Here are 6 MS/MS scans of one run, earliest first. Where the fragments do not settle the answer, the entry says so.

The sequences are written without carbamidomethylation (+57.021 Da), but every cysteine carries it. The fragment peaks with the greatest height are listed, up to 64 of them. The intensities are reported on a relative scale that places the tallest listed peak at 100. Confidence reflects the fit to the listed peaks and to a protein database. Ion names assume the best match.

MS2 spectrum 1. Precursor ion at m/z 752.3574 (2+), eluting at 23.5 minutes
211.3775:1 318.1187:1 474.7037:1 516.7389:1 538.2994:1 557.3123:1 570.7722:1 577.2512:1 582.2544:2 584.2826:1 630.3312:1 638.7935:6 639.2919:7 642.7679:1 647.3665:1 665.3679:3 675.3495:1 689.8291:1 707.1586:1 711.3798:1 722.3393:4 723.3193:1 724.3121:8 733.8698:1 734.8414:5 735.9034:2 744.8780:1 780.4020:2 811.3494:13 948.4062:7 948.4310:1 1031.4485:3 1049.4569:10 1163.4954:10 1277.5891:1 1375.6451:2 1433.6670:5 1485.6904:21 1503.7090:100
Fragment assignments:
precursor 1503.71
y7 811.35
y10 1163.50
y9 1049.46
y6 724.31
y8 948.41
y11++ M+1 639.29
y11++ 638.79
y9-H2O 1031.45
y10++ 582.25
b8 780.40
y12 1375.65
y5 577.25
b6-H2O 538.30
b7-H2O 675.35
y2-NH3 318.12
y8++ 474.70
Best candidate: AGVINTHSFGGQCR 0.99
Mass error: -3.1 ppm
Matched intensity: 75%
Neutral mass: 1502.700 Da
Residues the ladder does not order: A1-G2, G10-R14

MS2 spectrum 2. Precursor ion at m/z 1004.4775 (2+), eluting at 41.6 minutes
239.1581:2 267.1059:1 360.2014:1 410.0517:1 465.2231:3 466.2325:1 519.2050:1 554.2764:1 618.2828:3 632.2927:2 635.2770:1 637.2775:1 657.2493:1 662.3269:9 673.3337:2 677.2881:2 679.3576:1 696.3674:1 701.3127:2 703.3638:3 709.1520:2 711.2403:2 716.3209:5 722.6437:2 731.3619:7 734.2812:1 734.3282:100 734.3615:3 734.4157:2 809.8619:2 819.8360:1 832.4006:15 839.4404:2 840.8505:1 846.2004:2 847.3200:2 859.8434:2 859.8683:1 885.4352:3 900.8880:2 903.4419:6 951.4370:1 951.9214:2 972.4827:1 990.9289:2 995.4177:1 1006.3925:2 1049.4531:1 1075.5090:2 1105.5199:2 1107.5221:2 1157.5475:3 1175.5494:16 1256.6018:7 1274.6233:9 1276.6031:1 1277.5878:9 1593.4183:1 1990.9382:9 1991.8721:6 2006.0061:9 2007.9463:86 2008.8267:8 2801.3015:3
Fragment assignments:
y8 734.33
precursor 2007.95
b11 1175.55
b7 832.40
b12 1274.62
y14 1277.59
b12-H2O 1256.60
b6 731.36
b8 903.44
y8-H2O 716.32
y5 465.22
b11-H2O 1157.55
b8-H2O 885.44
a6 703.36
y12 1105.52
b5 632.29
y7 637.28
precursor-CH4SO++ 972.48
Best candidate: ILEEM(ox)VTAGNTVPGDGSSSK 0.90
Mass error: -3.1 ppm
Matched intensity: 72%
Neutral mass: 2006.940 Da
Residues the ladder does not order: I1-M5, G9-T11, G14-D15, G16-K20

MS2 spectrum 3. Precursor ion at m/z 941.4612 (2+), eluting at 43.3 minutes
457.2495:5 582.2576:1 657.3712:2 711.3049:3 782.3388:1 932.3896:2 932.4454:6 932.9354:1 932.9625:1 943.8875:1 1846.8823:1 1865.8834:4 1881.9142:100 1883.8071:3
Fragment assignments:
precursor 1881.91
precursor-H2O++ 932.45
y4 457.25
b6 711.30
y6 657.37
b7 782.34
b5 582.26
precursor-NH3++ 932.96
Best candidate: HSTQQEAGLSWTVPGQR 0.90
Mass error: -2.7 ppm
Matched intensity: 90%
Neutral mass: 1880.908 Da
Residues the ladder does not order: H1-Q5, G8-W11, T12-V13, P14-R17

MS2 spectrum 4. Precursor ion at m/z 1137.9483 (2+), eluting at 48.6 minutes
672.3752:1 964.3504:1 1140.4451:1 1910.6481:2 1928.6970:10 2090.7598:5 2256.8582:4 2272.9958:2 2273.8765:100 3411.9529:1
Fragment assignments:
y17 2090.76
y16++ 964.35
b6 672.38
Best candidate: ALYPNLCQACQGDCSCSDR 0.60
Neutral mass: 2273.882 Da

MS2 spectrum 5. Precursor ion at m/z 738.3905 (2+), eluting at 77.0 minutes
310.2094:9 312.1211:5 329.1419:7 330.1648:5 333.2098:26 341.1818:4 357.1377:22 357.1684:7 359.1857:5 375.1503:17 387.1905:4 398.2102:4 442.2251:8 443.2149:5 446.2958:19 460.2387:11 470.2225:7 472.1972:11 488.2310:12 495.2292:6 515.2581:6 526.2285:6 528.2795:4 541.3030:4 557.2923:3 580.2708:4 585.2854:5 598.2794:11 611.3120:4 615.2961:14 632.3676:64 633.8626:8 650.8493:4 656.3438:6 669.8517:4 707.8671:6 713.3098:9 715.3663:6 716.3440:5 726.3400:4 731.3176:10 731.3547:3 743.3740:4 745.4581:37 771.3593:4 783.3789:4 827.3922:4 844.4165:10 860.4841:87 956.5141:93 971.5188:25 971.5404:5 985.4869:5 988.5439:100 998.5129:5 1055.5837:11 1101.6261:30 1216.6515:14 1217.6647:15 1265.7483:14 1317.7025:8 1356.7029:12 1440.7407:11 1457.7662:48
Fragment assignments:
y8 988.54
y7 860.48
y5 632.37
y6 745.46
y9 1101.63
y3 333.21
y8-NH3 971.52
b4-H2O 357.14
y4 446.30
b4 375.15
y10 M+1 1217.66
y10 1216.65
y12-H2O 1356.70
b5 488.23
a5 460.24
b6-H2O 598.28
b7 731.32
b7-H2O 713.31
y11 1317.70
b5-H2O 470.22
int(TDL) 330.16
int(DLWI) 528.28
Best candidate: TGTDLQDLWISVK 0.99
Mass error: -0.2 ppm
Matched intensity: 59%
Neutral mass: 1474.766 Da
Residues the ladder does not order: T1-G2, S11-K13

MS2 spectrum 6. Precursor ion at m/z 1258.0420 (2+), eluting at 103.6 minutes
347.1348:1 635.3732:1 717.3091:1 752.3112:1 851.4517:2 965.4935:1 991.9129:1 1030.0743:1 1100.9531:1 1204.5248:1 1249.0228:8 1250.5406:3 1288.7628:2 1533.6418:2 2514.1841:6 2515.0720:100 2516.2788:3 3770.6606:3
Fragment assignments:
precursor 2515.07
precursor-H2O++ 1249.02
y7 851.45
y5 635.37
y8 965.49
Best candidate: VSETEEGDECLDWNSEFLLDK 0.60
Neutral mass: 2514.069 Da

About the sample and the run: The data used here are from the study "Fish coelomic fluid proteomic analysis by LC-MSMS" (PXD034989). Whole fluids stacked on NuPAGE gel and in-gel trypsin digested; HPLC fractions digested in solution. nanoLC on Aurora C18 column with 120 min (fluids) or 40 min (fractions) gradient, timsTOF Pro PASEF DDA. Digestion enzyme: trypsin. MS/MS acquired on timsTOF Pro.